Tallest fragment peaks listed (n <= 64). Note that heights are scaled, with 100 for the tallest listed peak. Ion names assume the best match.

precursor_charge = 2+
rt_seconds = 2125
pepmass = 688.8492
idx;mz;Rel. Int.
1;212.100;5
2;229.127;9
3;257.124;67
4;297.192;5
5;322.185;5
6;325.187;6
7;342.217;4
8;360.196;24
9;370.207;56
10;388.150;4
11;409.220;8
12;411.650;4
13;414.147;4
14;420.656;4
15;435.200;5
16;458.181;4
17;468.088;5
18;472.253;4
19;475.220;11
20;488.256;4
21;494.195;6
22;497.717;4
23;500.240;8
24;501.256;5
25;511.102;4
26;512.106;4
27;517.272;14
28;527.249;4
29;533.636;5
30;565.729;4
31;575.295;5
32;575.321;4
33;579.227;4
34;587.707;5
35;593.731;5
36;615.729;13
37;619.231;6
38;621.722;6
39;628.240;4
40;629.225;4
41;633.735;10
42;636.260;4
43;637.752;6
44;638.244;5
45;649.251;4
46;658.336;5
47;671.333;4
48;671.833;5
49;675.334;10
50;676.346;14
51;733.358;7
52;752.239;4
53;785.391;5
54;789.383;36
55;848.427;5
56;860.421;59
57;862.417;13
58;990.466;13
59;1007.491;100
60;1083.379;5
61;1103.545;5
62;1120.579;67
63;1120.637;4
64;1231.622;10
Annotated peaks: 360.20 (y3); 475.22 (y4); 675.33 (y6); 789.38 (y7); 860.42 (y8); 1007.49 (y9); 1120.58 (y10); 257.12 (b2); 370.21 (b3); 517.27 (b4); 990.47 (y9-NH3); 1103.55 (y10-NH3); 1231.62 (y11-NH3); 785.39 (b7-H2O); 229.13 (a2); 342.22 (a3)
Peptide: (cam)-AQIFANTVDNAR
P(correct): 75%
Close rivals: another sequence or form - 25%
Observed mass: 1375.684 Da

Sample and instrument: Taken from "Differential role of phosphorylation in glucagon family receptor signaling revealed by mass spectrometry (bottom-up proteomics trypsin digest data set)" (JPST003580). organism=Homo sapiens. Sample conditions: strain: FreeStyle 293-F; material: cells; treatment: biotinylated GCGR agonist; dose: 1 µM; time: 10 min. Protease for the digest: trypsin.